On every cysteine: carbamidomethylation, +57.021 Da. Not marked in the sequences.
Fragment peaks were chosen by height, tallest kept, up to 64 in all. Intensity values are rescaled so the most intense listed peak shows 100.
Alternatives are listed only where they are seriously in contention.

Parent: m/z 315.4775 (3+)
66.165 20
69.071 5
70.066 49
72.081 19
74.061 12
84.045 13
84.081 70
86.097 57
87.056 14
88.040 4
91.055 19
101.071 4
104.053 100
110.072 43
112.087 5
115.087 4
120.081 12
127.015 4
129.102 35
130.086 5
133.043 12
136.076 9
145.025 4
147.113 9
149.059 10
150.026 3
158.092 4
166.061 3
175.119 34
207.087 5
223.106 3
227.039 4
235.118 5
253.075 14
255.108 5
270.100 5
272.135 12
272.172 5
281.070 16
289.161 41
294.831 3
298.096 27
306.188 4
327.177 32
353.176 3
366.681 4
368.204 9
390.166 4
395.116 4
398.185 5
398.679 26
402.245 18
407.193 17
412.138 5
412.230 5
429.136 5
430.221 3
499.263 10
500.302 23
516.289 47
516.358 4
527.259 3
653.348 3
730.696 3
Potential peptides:
1. MCHNINR	99%
Formula: C36H61N15O11S2; Intensity explained: 53%
Matched peaks: 86.097 = Imm-L/I | 87.056 = Imm-N | 104.053 = Imm-M | 110.072 = Imm-H | 112.087 = Imm-R-NH3 | 133.043 = Imm-C(cam) | 158.092 = y1-NH3 | 175.119 = y1 | 270.100 = internal-CH-CO | 272.135 = y2-NH3 | 289.161 = y2 | 298.096 = internal-CH | 327.177 = y5++ | 398.679 = y6-NH3++ | 402.245 = y3 | 407.193 = y6++ | 412.138 = internal-CHN | 429.136 = b3 | 499.263 = y4-NH3 | 516.289 = y4 | 653.348 = y5

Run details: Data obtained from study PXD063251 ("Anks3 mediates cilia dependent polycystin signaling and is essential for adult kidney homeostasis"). The sample was taken from Mus musculus. Sample details: strain: Pkd1 flox/flox; Pax8rtTA; TetOCre; material: primary kidney cell culture; extract: anti-Anks3 immunoprecipitate, 75 kDa gel band. Digestion enzyme: trypsin. Acquisition was done on Q Exactive Plus.